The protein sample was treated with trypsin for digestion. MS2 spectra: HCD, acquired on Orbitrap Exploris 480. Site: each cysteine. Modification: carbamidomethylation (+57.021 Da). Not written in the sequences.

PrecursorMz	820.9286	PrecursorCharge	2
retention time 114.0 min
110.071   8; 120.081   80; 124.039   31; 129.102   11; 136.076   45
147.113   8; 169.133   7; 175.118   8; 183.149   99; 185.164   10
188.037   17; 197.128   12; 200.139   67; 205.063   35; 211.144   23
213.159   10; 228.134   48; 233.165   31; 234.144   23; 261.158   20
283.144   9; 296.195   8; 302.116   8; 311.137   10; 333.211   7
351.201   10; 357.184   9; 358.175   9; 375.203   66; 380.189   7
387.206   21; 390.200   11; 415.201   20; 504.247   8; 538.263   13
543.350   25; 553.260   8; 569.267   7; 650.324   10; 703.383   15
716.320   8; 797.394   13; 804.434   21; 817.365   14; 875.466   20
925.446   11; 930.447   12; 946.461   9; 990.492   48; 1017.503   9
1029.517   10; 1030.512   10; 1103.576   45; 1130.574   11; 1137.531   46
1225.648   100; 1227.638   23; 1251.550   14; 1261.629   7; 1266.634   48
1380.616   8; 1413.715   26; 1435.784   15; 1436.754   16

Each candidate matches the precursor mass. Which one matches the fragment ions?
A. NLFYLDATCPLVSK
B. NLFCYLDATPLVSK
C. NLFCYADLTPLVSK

A
In terms of matched b and y ions, the counts are 14 for A, 8 for B and 8 for C.

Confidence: 90%
Ion assignments: 120.081 is imm F; 129.102 is y1-H2O; 136.076 is imm Y; 147.113 is y1; 183.149 is int. PL-CO; 185.164 is int. LV-CO; 200.139 is a2; 211.144 is int. PL; 213.159 is int. LV; 228.134 is b2; 234.144 is y2; 283.144 is int. FY-CO; 311.137 is int. FY; 333.211 is y3; 358.175 is b3-NH3; 375.203 is b3; 538.263 is b4; 543.350 is y5; 703.383 is y6; 804.434 is y7; 875.466 is y8; 990.492 is y9; 1103.576 is y10; 1266.634 is y11; 1413.715 is y12
Likely also present: FLENPDQFADAFAR/2 at m/z 820.88, with 175.118 is y1; 261.158 is b2; 390.200 is b3; 504.247 is b4; 650.324 is y6; 716.320 is b6; 797.394 is y7; 1137.531 is y10; 1380.616 is y12